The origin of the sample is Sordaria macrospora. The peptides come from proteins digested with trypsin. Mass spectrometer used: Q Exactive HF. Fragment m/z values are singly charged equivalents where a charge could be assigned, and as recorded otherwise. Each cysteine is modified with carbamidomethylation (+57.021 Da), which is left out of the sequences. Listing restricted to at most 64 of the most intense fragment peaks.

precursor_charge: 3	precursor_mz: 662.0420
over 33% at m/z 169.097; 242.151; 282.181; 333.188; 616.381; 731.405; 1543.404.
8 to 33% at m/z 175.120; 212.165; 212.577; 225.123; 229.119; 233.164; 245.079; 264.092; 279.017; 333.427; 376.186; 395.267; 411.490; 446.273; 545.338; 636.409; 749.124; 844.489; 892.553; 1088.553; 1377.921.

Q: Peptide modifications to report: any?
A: None to report.

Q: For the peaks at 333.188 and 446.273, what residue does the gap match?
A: The gap equals 113.085 and corresponds to leucine or isoleucine (L/I), which has a residue mass of 113.084.

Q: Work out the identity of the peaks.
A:
- 169.097: int PA
- 175.120: y1
- 225.123: b2-NH3
- 229.119: int ID
- 242.151: b2
- 245.079: int DE
- 282.181: int PAI
- 333.188: y3
- 376.186: int FID
- 395.267: int PAII
- 446.273: y4
- 545.338: y5
- 616.381: y6
- 636.409: b6
- 731.405: y7
- 844.489: y8
- 1088.553: y10

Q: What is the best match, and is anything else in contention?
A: LQPAIIFIDEIDAVLGTR, probability 99%